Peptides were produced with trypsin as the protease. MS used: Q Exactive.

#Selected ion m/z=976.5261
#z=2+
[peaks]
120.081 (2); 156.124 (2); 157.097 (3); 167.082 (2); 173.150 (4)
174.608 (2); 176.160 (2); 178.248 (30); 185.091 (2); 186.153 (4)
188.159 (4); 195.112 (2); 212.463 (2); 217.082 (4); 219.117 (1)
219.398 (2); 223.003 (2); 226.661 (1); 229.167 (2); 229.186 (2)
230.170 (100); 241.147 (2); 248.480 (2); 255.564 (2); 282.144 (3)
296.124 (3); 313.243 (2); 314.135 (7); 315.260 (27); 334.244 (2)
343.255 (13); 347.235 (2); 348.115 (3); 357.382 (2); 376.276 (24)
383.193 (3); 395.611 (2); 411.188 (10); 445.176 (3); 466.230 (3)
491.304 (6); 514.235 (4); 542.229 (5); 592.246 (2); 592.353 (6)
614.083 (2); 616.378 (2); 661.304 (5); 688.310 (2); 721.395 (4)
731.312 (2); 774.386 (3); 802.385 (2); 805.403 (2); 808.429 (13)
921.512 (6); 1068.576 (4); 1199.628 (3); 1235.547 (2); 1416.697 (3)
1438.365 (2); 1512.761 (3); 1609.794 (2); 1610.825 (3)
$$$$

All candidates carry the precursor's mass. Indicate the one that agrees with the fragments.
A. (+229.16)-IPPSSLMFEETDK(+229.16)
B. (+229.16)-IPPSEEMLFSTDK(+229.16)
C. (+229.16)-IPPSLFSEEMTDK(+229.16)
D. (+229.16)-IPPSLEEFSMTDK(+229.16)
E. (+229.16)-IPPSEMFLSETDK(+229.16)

E ((+229.16)-IPPSEMFLSETDK(+229.16)). Looking at matched b and y ions, we get 8 for A, 8 for B, 7 for C, 7 for D and 12 for E.

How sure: almost certain
Fragment annotation: 230.170 (whole tag); 315.260 (a1); 376.276 (y1); 343.255 (b1); 808.429 (y5); 411.188 (PPSE internal); 314.135 (PSE internal); 592.353 (y3); 921.512 (y6); 491.304 (y2); 542.229 (PPSEM internal); 721.395 (y4); 1068.576 (y7); 445.176 (PSEM internal); 296.124 (PSE-H2O internal); 1199.628 (y8); 282.144 (PPS internal); 1512.761 (y11); 805.403 (y12 2+); 1609.794 (y12); 120.081 (imm(F)); 592.246 (PSEMF internal)